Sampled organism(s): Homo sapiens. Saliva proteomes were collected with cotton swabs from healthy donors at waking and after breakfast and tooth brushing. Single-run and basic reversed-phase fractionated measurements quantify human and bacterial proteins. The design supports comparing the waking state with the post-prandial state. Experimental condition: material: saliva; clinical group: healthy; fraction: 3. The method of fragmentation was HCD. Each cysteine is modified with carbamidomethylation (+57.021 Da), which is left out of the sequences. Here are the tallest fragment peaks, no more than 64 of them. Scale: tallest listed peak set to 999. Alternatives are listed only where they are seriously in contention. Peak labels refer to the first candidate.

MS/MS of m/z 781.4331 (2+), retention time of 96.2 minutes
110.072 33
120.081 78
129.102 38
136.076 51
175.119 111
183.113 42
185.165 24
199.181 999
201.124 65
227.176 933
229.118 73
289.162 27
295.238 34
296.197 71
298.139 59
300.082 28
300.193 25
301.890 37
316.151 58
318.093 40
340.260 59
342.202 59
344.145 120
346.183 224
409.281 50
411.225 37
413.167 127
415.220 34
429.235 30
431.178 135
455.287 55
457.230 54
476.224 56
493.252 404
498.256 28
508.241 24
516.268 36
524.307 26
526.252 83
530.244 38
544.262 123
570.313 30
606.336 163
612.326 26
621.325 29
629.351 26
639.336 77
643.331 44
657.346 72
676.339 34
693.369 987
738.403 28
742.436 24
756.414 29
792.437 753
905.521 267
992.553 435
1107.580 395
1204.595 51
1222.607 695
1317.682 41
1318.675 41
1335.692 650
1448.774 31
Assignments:
175.119,y1
289.162,y2
346.183,y3
493.252,y4
606.336,y5
693.369,y6
792.437,y7
905.521,y8
992.553,y9
1107.580,y10
1222.607,y11
1335.692,y12
1448.774,y13
227.176,b2
340.260,b3
455.287,b4
570.313,b5
657.346,b6
476.224,y4-NH3
676.339,y6-NH3
1204.595,y11-H2O
1317.682,y12-H2O
1318.675,y12-NH3
639.336,b6-H2O
199.181,a2
629.351,a6
183.113,internal SL-H2O
201.124,internal SL
229.118,internal LD
298.139,internal DSL-H2O
300.082,internal DDS-H2O
300.193,internal SLV
316.151,internal DSL
318.093,internal DDS
342.202,internal LLD
344.145,internal LDD
415.220,internal DSLV
431.178,internal LDDS
457.230,internal LLDD
120.081,Imm-F
What it could be:
  LLLDDSLVSIFGNR - 99%
PTMs: none
Monoisotopic mass: 1560.8512 Da
Bonds covered: 13 of 13
Species: Homo sapiens
Precursor neutral mass: 1560.852 Da
Order not fixed by the main ion series: none